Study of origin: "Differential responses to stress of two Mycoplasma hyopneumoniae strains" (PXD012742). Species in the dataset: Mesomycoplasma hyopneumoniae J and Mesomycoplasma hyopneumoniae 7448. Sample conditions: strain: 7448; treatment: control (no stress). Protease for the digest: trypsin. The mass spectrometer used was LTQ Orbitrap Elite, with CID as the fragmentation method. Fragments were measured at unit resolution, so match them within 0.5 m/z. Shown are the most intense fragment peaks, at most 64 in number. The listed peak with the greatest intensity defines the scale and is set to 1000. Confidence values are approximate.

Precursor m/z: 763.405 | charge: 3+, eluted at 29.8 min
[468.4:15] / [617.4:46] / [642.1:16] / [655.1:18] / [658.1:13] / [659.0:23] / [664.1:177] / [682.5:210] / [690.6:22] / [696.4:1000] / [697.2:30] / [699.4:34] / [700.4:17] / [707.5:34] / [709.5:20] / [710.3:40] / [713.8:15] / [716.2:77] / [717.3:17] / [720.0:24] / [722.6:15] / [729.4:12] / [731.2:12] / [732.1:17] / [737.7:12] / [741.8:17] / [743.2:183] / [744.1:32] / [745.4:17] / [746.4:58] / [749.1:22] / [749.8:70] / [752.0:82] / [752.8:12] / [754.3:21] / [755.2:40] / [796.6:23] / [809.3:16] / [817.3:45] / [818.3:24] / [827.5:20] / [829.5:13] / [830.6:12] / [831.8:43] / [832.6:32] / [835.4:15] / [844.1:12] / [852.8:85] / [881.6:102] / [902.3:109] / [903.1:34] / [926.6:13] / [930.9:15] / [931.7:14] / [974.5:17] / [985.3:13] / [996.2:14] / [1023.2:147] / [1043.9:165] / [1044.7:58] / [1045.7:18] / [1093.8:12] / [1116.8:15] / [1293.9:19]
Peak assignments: 617.4 y6+, 664.1 y18+++, 696.4 y19+++, 699.4 y7-NH3+, 700.4 y7-NH3+ isotope, 716.2 y7+, 717.3 y7+ isotope, 743.2 y13++, 852.8 y15++, 902.3 y16++, 1043.9 y19++
Possible peptides: {"TTPSVVAFK(+42.01)NNEEIVGDAAKR": "very strong"}
PTMs: acetylation on K9
Elemental formula: C99H162N28O34
Calculated monoisotopic mass: 2287.1808 Da
Protein's organism: Mesomycoplasma hyopneumoniae
Order taken from the database: S4-V5, A7-F8, K9-I14, G16-R21